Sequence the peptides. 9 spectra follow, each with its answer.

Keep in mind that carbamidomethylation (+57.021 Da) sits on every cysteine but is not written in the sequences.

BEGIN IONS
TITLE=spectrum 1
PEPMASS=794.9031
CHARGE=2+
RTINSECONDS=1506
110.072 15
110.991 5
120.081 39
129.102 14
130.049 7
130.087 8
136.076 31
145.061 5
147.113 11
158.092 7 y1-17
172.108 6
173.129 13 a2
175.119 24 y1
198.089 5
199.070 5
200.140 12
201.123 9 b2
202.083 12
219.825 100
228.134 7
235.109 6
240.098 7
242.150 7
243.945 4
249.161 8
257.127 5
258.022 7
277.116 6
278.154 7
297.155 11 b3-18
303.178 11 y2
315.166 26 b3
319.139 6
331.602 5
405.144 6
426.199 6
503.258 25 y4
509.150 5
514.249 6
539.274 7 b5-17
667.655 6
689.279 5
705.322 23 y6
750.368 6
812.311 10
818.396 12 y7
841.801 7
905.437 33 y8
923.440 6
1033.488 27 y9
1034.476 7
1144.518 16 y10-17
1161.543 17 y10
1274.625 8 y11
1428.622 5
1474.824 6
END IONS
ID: ISNLQQSISDAEQR
Chance of being right: 0.99
Modified residues: none; Molecular formula: C64H109N21O26; Explained intensity: 39%; Observed mass: 1587.792 Da

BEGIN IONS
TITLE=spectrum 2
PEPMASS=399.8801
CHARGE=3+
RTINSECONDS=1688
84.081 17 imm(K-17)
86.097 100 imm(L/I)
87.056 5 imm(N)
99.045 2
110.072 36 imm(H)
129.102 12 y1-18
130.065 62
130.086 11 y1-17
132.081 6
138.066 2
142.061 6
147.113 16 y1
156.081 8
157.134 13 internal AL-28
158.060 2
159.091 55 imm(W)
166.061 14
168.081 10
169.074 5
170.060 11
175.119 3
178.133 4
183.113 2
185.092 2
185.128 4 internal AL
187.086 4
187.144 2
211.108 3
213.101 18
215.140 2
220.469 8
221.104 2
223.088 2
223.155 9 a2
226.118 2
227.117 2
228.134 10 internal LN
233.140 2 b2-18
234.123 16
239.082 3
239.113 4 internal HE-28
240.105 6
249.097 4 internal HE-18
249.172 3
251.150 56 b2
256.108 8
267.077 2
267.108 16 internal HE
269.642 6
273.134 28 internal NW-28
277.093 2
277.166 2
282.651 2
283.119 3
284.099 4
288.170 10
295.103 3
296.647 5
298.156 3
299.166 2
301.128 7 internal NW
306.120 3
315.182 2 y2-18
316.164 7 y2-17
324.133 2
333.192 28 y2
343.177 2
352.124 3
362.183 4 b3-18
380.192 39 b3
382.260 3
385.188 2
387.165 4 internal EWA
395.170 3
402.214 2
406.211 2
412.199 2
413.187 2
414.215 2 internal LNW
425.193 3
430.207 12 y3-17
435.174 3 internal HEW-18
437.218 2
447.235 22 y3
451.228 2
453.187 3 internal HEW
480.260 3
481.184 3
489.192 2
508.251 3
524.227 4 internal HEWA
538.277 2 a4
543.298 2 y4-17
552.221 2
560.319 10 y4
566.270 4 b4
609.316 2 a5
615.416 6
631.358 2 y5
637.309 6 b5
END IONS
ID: LHEWALNWK via the M+1 peak
Chance of being right: 0.99
Modified residues: none; Molecular formula: C58H81N15O13; Explained intensity: 64%; Observed mass: 1196.618 Da (M+1 peak)

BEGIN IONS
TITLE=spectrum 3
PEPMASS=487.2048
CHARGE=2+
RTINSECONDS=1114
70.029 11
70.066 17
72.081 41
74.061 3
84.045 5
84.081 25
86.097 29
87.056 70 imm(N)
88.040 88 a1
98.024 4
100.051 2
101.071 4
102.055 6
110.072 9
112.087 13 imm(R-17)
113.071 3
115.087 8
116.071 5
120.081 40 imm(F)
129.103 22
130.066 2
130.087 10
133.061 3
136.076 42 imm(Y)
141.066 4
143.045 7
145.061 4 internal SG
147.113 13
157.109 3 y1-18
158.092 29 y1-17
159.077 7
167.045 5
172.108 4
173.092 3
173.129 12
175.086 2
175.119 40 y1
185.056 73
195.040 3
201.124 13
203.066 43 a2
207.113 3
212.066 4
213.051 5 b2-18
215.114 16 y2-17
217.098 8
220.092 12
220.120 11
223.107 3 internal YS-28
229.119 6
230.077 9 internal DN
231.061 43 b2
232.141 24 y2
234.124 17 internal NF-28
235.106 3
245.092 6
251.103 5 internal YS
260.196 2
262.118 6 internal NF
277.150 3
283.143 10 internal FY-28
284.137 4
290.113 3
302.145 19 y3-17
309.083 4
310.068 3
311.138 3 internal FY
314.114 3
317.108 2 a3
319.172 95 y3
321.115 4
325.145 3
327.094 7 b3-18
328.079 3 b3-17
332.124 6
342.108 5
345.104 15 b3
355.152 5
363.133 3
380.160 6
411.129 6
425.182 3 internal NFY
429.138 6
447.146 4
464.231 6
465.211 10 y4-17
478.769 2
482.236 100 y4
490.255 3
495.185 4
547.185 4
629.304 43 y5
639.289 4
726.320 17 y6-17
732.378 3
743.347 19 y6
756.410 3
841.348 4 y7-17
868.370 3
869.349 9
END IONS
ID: DDNFYSGR
Chance of being right: 0.99
Modified residues: none; Molecular formula: C41H56N12O16; Explained intensity: 62%; Observed mass: 972.395 Da

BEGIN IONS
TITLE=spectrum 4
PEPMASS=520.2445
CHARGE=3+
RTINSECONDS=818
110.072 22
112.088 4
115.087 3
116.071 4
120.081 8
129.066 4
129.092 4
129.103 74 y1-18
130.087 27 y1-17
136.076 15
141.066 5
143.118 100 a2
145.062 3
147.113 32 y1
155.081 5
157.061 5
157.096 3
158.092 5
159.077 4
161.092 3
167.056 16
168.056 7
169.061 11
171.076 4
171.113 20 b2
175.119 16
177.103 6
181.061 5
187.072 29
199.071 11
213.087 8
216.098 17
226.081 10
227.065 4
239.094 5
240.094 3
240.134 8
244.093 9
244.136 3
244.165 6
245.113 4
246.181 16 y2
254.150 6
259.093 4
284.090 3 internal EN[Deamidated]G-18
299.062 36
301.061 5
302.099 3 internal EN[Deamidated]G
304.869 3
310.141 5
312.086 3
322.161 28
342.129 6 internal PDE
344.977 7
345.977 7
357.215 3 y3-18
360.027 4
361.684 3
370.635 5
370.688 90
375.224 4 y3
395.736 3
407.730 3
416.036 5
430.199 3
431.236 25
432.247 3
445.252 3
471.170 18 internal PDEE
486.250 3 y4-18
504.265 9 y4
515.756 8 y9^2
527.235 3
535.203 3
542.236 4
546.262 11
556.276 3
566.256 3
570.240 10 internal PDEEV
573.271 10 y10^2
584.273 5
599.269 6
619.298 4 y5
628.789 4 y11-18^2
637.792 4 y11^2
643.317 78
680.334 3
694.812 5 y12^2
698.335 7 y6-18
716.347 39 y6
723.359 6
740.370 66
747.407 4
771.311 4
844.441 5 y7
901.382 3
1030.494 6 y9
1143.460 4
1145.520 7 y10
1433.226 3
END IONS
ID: AVNEN[Deamidated]GEKPDEEVK
Chance of being right: 0.99
Modified residues: deamidation on N5; Molecular formula: C64H103N17O28; Explained intensity: 37%; Observed mass: 1557.712 Da

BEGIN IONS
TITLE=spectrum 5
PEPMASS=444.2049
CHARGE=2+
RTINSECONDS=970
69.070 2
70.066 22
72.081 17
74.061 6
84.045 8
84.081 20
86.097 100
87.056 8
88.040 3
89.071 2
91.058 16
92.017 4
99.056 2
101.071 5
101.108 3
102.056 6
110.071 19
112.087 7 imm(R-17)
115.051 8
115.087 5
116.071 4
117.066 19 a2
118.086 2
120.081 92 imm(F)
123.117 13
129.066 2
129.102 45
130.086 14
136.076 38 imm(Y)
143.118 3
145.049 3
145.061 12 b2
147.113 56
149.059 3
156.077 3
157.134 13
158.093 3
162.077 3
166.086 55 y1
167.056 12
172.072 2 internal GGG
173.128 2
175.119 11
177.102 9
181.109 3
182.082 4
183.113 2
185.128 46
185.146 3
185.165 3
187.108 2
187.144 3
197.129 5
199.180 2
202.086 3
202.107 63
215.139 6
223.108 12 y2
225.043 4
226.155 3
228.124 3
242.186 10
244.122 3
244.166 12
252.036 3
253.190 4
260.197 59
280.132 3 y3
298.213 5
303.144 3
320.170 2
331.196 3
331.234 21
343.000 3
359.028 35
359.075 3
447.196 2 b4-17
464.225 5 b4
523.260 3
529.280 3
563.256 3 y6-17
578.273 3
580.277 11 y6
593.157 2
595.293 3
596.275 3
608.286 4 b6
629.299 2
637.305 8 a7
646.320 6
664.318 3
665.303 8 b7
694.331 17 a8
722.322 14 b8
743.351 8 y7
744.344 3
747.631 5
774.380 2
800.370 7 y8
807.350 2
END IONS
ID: SGYRSGGGF
Chance of being right: 0.99
Modified residues: none; Molecular formula: C38H54N12O13; Explained intensity: 28%; Observed mass: 886.395 Da

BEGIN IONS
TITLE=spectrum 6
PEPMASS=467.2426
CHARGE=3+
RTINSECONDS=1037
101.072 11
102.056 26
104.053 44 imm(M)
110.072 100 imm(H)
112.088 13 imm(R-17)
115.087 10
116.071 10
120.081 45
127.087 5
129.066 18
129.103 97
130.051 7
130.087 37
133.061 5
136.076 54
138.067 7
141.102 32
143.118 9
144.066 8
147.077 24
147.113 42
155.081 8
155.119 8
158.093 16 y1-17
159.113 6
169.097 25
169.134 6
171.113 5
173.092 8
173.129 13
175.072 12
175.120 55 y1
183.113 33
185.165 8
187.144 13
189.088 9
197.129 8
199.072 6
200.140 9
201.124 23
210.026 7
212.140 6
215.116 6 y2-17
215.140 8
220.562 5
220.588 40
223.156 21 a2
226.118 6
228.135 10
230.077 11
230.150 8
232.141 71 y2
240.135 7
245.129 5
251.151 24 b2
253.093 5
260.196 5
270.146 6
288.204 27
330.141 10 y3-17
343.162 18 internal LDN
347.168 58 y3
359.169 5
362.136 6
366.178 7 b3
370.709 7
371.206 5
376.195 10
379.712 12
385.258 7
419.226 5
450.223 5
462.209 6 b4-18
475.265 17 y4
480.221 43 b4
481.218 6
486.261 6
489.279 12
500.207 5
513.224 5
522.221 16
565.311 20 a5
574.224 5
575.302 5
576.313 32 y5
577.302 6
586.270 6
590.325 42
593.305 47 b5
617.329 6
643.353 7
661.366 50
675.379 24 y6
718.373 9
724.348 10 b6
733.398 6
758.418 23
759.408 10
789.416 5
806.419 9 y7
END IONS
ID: HLDNLMVTKDGR via the M+1 peak
Chance of being right: 0.99
Modified residues: none; Molecular formula: C58H99N19O19S; Explained intensity: 37%; Observed mass: 1398.706 Da (M+1 peak)

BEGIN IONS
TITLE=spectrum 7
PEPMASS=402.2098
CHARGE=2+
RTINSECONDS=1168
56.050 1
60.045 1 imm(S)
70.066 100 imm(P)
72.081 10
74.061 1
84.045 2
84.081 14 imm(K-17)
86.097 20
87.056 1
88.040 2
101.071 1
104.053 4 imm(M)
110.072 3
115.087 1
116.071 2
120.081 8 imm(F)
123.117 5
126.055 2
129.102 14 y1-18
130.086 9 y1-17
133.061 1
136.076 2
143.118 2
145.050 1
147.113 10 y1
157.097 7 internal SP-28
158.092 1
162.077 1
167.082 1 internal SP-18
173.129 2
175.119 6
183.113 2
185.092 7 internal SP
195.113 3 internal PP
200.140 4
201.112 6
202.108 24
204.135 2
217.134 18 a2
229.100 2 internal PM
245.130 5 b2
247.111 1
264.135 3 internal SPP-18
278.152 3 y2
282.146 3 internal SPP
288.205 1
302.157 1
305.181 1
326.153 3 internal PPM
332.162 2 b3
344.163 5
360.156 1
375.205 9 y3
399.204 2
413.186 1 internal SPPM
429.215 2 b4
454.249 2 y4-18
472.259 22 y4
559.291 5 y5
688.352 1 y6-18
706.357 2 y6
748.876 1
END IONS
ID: PFSPPMK
Chance of being right: 0.99
Modified residues: none; Molecular formula: C38H58N8O9S; Explained intensity: 69%; Observed mass: 802.405 Da

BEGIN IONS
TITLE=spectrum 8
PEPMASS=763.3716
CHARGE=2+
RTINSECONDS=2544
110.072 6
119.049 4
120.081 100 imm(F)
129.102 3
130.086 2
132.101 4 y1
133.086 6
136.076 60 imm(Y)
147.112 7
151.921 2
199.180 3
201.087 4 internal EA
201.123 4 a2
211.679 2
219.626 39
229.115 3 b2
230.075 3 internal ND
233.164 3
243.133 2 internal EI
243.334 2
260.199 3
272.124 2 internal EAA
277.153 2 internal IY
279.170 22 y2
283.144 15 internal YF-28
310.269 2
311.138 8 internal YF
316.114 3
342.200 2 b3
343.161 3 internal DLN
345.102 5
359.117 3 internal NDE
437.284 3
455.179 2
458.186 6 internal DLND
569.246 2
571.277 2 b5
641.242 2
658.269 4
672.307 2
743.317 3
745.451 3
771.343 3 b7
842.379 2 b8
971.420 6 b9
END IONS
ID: LDLNDEAAEIYFL
Chance of being right: 0.99
Modified residues: none; Molecular formula: C70H104N14O24; Explained intensity: 70%; Observed mass: 1524.729 Da

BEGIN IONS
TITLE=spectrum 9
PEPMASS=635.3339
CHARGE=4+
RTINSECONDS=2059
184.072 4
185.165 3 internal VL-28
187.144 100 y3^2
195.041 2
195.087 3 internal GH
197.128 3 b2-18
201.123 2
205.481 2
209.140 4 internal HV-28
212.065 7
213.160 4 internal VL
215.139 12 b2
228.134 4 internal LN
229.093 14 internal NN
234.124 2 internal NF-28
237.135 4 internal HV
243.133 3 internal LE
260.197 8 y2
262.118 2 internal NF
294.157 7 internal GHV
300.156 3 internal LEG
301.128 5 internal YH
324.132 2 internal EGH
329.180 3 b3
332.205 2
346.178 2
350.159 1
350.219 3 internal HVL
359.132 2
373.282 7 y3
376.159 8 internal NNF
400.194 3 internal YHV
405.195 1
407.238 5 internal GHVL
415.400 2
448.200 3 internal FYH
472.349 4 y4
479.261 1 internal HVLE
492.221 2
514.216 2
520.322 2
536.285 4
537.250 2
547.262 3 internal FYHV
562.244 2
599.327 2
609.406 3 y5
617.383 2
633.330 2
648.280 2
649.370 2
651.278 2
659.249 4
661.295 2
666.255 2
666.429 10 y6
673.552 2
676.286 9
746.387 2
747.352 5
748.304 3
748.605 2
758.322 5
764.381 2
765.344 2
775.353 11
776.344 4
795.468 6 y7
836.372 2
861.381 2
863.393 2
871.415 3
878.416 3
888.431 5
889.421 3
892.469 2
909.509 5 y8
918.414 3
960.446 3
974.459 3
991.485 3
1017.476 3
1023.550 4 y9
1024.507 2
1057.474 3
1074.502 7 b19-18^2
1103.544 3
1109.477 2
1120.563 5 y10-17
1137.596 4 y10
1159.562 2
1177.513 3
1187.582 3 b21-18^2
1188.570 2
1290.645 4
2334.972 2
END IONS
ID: TLNNFYHVLEGINNNEGHVLIK
Chance of being right: 0.99
Modified residues: none; Molecular formula: C114H176N32O34; Explained intensity: 62%; Observed mass: 2537.306 Da

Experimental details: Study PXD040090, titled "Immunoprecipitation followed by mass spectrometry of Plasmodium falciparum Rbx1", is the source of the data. Sample: Plasmodium falciparum 3D7. Sample conditions: treatment: Myc-Trap immunoprecipitation; extract: anti-Myc immunoprecipitate eluate. Enzymatic digestion was performed using trypsin. Acquisition: HCD on Q Exactive HF.